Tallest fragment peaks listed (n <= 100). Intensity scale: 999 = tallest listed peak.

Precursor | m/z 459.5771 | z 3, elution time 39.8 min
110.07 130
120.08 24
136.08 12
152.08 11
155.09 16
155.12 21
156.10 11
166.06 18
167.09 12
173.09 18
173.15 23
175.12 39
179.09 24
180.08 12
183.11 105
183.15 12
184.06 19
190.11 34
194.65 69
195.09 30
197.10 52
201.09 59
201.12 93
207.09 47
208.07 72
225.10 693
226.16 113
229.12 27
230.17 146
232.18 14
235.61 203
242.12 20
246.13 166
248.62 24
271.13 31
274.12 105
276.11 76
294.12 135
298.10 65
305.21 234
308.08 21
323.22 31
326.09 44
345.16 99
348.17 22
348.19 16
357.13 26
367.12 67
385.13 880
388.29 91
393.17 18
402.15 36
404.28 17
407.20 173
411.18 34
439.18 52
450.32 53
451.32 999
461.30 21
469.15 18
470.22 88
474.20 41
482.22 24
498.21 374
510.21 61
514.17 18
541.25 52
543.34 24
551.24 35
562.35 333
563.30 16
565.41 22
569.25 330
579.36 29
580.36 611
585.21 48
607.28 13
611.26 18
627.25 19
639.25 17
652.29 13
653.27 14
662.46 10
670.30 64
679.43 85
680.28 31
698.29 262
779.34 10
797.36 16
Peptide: SHC[Carbamidomethyl]IAEVEK[TMTpro] [99%]
Modifications: carbamidomethylation on C3 and a TMTpro tag on K9
Chemical formula: C52[13C]7H98N14[15N]2O19S
Calculated mass: 1375.7090 Da
Intensity explained: 75%
Bond coverage: 7 of 8
Taxon: Bos taurus
Precursor neutral mass: 1375.709 Da
Labelled peaks:
mz,ion
110.07,immonium H
173.09,int AE-CO
184.06,b3-H2O 2+
197.10,a2
201.09,int AE
201.12,int EV-CO
207.09,b2-H2O
225.10,b2
226.16,y1 2+
229.12,int EV
246.13,int C[Carbamidomethyl]I-CO
274.12,int C[Carbamidomethyl]I
298.10,int HC[Carbamidomethyl]
305.21,tag ion
345.16,int C[Carbamidomethyl]IA
357.13,a3
367.12,b3-H2O
385.13,b3
411.18,int HC[Carbamidomethyl]I
451.32,y1
470.22,a4
474.20,int C[Carbamidomethyl]IAE
482.22,int HC[Carbamidomethyl]IA
498.21,b4
541.25,a5
551.24,b5-H2O
562.35,y2-H2O
569.25,b5
580.36,y2
670.30,a6
679.43,y3
680.28,b6-H2O
698.29,b6
779.34,b7-H2O
797.36,b7

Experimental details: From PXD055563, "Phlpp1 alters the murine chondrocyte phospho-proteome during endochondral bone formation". The specimen is from Mus musculus. Sample conditions: material: chondrocytes; extract: total protein (unenriched); fraction: 03. The proteins were cleaved with trypsin. The spectra were recorded on Orbitrap Fusion Lumos.